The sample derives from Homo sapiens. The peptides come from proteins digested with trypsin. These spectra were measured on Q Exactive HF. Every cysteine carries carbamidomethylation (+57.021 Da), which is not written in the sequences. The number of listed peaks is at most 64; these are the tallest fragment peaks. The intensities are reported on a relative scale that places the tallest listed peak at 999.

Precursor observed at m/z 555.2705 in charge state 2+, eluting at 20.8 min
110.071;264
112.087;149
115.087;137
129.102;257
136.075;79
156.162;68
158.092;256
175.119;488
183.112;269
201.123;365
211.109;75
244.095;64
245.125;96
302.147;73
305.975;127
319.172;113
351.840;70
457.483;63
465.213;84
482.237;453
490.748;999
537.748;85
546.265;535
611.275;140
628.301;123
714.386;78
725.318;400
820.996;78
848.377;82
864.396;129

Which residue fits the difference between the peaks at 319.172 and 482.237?
For a gap of 163.065, the match is tyrosine (Y), with residue mass 163.063.

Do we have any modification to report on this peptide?
Nope.

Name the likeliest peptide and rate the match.
1) EVRNEYGSR [99%]

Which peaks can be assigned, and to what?
  112.087 Imm-R-NH3
  136.075 Imm-Y
  158.092 y1-NH3+
  175.119 y1+
  201.123 a2+
  211.109 b2-H2O+
  245.125 y2-NH3+
  302.147 y3-NH3+
  319.172 y3+
  465.213 y4-NH3+
  482.237 y4+
  490.748 y8++
  546.265 precursor-H2O++
  611.275 y5+
  628.301 b5+
  725.318 y6+
  848.377 b7+
  864.396 y7-NH3+

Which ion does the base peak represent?
The ion at m/z 490.748 is y8++, corresponding to the last 8 residues (VRNEYGSR), charge 2+.